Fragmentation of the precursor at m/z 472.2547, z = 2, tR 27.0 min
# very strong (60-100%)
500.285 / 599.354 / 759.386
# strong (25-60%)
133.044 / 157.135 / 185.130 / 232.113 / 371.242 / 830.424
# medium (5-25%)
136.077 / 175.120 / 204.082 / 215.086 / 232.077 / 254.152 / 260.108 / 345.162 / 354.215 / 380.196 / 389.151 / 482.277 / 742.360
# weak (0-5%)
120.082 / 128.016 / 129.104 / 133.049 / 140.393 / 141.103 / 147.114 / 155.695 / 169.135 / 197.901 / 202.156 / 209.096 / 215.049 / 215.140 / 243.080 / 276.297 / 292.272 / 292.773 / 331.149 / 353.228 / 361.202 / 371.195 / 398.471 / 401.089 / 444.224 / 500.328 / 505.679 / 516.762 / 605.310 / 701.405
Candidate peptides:
- LAC[Carbamidomethyl]VEPVR (prob. 0.99)
PTMs: carbamidomethylation on C3
Calculated monoisotopic mass: 942.4957 Da
Error: -0.9 ppm
Annotation: 133.044 is Imm-C(cam); 157.135 is a2; 175.120 is y1; 185.130 is b2; 204.082 is internal AC[Carbamidomethyl]-CO; 232.077 is internal AC[Carbamidomethyl]; 232.113 is internal C[Carbamidomethyl]V-CO; 260.108 is internal C[Carbamidomethyl]V; 345.162 is b3; 354.215 is y3-NH3; 371.195 is y6-H2O^2+; 371.242 is y3; 380.196 is y6^2+; 389.151 is internal C[Carbamidomethyl]VE; 482.277 is y4-H2O; 500.285 is y4; 599.354 is y5; 742.360 is y6-NH3; 759.386 is y6; 830.424 is y7

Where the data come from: Protease for the digest: trypsin. For these measurements the instrument was Orbitrap Exploris 480 and fragmentation was done by HCD.